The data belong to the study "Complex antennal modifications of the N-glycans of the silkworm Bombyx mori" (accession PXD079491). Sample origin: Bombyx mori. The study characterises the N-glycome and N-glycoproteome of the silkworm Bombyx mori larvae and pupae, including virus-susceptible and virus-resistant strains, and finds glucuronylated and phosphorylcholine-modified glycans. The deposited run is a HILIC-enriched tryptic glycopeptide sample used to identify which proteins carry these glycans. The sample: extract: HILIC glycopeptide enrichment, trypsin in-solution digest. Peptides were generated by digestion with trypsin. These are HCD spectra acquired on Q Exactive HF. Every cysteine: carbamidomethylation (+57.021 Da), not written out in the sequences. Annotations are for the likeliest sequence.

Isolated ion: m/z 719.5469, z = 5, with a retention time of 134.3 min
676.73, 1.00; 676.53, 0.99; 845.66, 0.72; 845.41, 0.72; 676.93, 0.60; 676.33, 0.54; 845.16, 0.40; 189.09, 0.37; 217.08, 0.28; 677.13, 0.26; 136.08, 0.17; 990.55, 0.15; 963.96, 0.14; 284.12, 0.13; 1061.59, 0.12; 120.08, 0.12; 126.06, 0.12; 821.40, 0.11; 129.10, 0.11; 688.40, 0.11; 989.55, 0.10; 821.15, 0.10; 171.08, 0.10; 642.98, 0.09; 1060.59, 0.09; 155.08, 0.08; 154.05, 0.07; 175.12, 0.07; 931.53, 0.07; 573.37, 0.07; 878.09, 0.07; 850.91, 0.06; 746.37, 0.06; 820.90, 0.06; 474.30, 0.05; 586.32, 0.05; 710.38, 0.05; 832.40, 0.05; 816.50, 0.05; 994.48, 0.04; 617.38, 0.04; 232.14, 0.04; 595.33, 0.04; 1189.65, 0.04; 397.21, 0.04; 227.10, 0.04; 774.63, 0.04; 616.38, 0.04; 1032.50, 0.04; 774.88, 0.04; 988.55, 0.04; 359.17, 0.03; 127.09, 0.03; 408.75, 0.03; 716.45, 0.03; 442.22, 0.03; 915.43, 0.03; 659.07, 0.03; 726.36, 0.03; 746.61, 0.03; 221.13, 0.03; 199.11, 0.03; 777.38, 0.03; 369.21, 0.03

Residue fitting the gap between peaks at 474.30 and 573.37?
Measured gap 99.07 versus residue mass 99.07: a match to valine (V).

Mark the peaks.
120.08 (F immonium); 136.08 (Y immonium); 175.12 (y1); 189.09 (a2); 217.08 (b2); 284.12 (int(EPG)); 397.21 (int(PGEI)); 408.75 (y7^2); 474.30 (y4); 573.37 (y5); 642.98 (y16^3); 676.33 (y29^5); 676.53 (y29^5 13C); 676.73 (y29^5 13C2); 676.93 (y29^5 13C3); 688.40 (y6); 777.38 (y13^2); 816.50 (y7); 832.40 (y21^3); 850.91 (y14^2); 878.09 (y22^3); 915.43 (y15^2); 931.53 (y8); 963.96 (y16^2); 994.48 (y25^3)

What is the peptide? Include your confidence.
SEPGEISYVHFAVNHPEFSEENYDKDVSIVR
Match confidence: confident